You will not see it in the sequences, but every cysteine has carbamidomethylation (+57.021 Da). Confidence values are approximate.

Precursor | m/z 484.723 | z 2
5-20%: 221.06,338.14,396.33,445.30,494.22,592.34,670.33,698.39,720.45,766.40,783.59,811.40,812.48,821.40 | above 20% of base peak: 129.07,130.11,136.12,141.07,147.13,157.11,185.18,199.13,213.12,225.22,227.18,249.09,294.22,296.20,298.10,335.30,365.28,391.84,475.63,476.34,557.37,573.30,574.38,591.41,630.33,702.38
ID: M[Oxidation]TEPEAFK [99%]
PTMs: oxidation on M1; Chemical formula: C42H65N9O15S; Theoretical neutral mass: 967.4321 Da; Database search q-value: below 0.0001; Organism: Mycolicibacterium smegmatis; Measured neutral mass: 967.431 Da
Ions assigned: 147.13 -> y1 +K, 294.22 -> y2 +F, 365.28 -> y3 +A, 494.22 -> y4 +E, 591.41 -> y5 +P, 296.20 -> y5++, 720.45 -> y6 +E, 821.40 -> y7 +T, 249.09 -> b2 +M[Oxidation]T, 129.07 -> y1-H2O, 702.38 -> y6-H2O, 221.06 -> a2, 475.63 -> precursor-H2O++, 592.34 -> y5 isotope

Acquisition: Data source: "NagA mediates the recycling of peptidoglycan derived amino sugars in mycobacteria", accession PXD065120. Organism(s): Mycolicibacterium smegmatis. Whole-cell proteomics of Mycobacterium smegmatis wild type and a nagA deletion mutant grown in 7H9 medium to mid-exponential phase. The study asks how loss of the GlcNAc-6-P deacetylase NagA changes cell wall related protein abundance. The proteins were cleaved with trypsin. The spectra were recorded on Orbitrap Fusion. Low-resolution MS/MS; allow 0.5 m/z on fragment masses.